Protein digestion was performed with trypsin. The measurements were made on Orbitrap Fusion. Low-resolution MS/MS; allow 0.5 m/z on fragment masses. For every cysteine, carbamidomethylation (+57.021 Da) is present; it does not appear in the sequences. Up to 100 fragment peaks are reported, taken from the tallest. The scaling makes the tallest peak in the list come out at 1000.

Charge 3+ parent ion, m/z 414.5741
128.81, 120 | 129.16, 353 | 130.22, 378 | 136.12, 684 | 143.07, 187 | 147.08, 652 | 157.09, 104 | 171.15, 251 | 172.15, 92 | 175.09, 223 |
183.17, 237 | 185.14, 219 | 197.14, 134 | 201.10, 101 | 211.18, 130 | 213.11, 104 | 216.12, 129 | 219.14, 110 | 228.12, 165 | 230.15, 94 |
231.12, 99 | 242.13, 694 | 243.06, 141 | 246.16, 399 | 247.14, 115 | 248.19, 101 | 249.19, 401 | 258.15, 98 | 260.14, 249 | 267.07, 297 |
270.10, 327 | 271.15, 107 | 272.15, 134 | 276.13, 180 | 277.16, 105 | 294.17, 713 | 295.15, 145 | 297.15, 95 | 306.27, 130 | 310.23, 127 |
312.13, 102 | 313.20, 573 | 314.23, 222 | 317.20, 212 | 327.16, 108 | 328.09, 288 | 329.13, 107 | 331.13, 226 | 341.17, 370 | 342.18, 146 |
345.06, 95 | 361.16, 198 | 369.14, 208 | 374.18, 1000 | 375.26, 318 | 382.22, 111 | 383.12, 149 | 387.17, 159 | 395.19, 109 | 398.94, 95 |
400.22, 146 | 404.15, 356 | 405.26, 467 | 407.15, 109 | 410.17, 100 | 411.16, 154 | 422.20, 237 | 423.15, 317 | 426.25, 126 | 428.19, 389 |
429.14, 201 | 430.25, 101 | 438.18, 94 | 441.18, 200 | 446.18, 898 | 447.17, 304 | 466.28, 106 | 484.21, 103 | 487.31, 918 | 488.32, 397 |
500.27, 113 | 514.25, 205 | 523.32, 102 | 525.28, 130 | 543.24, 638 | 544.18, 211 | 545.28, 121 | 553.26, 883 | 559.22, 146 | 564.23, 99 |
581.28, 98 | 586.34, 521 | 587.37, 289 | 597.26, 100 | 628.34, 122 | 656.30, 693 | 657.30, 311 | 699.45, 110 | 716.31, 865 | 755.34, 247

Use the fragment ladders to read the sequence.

The neutral mass is 1240.700 Da for the 3+ precursor at m/z 414.5741.

y series, reading in from the C-terminus, initial value water plus a proton (19.018):
y1 147.08: +128.06 = K/Q
y2 246.16: +99.08 = V
y3 317.20: +71.04 = A
y4 374.18: +56.98 = G
y5 487.31: +113.13 = L/I
y6 586.34: +99.03 = V
y7 699.45: +113.11 = L/I
From the final y ion to the full peptide (MH+): 542.26 = an unread stretch

b series from the N-terminal end, starting value H+ (1.007):
b2 216.12: +215.11 = tentatively K/Q + S, or N + T, order unknown
b3 331.13: +115.01 = D
b4 446.18: +115.05 = D
b5 543.24: +97.06 = P
b6 656.30: +113.06 = L/I
b7 755.34: +99.04 = V

That gives {215.11}DDPLVLGAV(K/Q); these steps do not settle the rest. L stands for leucine or isoleucine, which have the same mass.

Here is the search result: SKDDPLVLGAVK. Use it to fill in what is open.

The gap of 215.11 is SK, calculated 215.127.
The peptide's calculated mass is 1240.703 Da.

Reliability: 99%
Ion assignments:
374.18 → y4
487.31 → y5
446.18 → b4
294.17 → y6++
656.30 → b6
147.08 → y1
543.24 → b5
586.34 → y6
246.16 → y2
488.32 → y5 M+1
428.19 → b4-H2O
375.26 → y4 M+1
657.30 → b6 M+1
447.17 → b4 M+1
755.34 → b7
331.13 → b3
317.20 → y3
544.18 → b5 M+1
228.12 → y2-H2O
216.12 → b2
699.45 → y7
398.94 → y8++